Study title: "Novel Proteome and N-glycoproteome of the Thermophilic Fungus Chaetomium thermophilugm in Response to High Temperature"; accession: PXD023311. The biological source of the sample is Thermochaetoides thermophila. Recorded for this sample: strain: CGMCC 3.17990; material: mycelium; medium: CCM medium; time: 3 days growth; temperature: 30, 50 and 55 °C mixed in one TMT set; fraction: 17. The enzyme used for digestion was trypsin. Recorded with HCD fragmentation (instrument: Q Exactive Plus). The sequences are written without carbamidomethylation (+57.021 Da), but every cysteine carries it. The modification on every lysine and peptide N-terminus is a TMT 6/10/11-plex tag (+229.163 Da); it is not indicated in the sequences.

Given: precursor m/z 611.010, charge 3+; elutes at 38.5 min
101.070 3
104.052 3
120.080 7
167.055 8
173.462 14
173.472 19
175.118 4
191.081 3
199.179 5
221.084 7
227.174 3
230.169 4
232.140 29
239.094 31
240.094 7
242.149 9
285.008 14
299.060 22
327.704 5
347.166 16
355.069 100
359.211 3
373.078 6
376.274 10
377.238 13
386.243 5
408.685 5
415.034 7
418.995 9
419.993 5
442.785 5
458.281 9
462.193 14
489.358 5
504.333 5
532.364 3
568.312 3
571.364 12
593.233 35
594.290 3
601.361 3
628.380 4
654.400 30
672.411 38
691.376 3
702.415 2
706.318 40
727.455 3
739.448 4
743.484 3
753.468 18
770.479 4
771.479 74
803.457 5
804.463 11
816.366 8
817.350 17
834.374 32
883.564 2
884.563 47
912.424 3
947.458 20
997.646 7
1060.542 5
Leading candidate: EVLTVLLQLMDDGR (0.99)
Mods: only the fixed ones; Calculated mass: 1830.0124 Da; Explained intensity: 58%; Protein: Putative heat shock protein (CTHT_0022720, G0S4G4); Observed mass: 1830.008 Da
Ions assigned:
101.070 3 immonium Q
104.052 3 immonium M
120.080 7 n/a
167.055 8 n/a
173.462 14 n/a
173.472 19 n/a
175.118 4 y(1)
191.081 3 n/a
199.179 5 internal-LL-CO
221.084 7 n/a
227.174 3 internal-LL
230.169 4 cleaved tag
232.140 29 y(2)
239.094 31 n/a
240.094 7 n/a
242.149 9 internal-LQ
285.008 14 n/a
299.060 22 n/a
327.704 5 n/a
347.166 16 y(3)
355.069 100 n/a
359.211 3 b(1)
373.078 6 n/a
376.274 10 n/a
377.238 13 n/a
386.243 5 n/a
408.685 5 y(7)-H2O++
415.034 7 n/a
418.995 9 n/a
419.993 5 n/a
442.785 5 n/a
458.281 9 b(2)
462.193 14 y(4)
489.358 5 n/a
504.333 5 n/a
532.364 3 n/a
568.312 3 n/a
571.364 12 b(3)
593.233 35 y(5)
594.290 3 n/a
601.361 3 n/a
628.380 4 n/a
654.400 30 b(4)-H2O
672.411 38 b(4)
691.376 3 n/a
702.415 2 n/a
706.318 40 y(6)
727.455 3 n/a
739.448 4 n/a
743.484 3 a(5)
753.468 18 b(5)-H2O
770.479 4 n/a
771.479 74 b(5)
803.457 5 n/a
804.463 11 n/a
816.366 8 y(7)-H2O
817.350 17 y(7)-NH3
834.374 32 y(7)
883.564 2 n/a
884.563 47 b(6)
912.424 3 n/a
947.458 20 y(8)
997.646 7 b(7)
1060.542 5 y(9)